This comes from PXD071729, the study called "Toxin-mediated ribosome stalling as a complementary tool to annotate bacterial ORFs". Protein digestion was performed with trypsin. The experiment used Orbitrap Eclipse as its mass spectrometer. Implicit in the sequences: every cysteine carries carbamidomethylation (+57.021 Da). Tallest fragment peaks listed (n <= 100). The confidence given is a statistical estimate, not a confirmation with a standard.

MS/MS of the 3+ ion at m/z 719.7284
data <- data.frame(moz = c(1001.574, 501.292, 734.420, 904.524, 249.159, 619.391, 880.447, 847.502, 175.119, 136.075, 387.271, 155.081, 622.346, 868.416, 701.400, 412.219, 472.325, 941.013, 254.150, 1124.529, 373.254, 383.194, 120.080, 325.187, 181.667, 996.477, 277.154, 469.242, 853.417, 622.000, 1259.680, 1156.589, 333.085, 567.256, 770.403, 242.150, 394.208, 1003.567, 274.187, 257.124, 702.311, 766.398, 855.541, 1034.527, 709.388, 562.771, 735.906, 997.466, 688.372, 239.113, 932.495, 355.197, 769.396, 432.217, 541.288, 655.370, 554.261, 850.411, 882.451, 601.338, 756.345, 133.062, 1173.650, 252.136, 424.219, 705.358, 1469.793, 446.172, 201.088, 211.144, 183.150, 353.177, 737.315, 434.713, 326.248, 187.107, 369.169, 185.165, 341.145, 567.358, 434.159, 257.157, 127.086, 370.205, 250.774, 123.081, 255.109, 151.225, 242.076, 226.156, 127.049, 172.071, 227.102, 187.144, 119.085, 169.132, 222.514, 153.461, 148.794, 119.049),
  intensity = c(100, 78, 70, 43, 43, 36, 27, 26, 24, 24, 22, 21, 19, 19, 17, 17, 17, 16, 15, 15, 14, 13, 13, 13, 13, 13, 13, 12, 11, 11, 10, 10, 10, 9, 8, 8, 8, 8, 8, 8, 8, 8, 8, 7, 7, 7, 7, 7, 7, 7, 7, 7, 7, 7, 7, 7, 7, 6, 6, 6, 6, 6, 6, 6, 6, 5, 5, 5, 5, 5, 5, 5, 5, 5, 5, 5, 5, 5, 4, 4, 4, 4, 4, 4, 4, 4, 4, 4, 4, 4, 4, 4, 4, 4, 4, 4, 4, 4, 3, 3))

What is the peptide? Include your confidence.
LYPGVASPLSGNPGIDFVVVR
Certainty: near certain, 99%
Lower-ranked matches: nothing close

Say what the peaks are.
immonium F	120.080
int. PG-CO	127.086
immonium Y	136.075
int. PG	155.081
int. GN	172.071
y1	175.119
int. PL-CO	183.150
int. PL	211.144
a2	249.159
int. PGV	254.150
y2-NH3	257.157
y2	274.187
b2	277.154
int. PGVA	325.187
int. VASP	355.197
y3	373.254
int. PGID	383.194
int. PGVAS	412.219
int. PLSGN	469.242
y4	472.325
y9²⁺	501.292
b6	601.338
y5	619.391
b7	688.372
y6	734.420
y15-NH3²⁺	770.403
y7	847.502
y8	904.524
y19-NH3²⁺	932.495
y19²⁺	941.013
y9	1001.574
b12	1156.589
y12	1259.680

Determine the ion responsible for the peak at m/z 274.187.
At m/z 274.187 the ion is y2, which denotes the last 2 residues (VR), charge 1+.

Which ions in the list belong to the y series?
y1, y2, y3, y4, y5, y6, y7, y8, y9, y12 and y19.

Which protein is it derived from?
3-isopropylmalate dehydrogenase (leuB, P9WKK9), residues 101 to 121.

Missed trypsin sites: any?
Zero.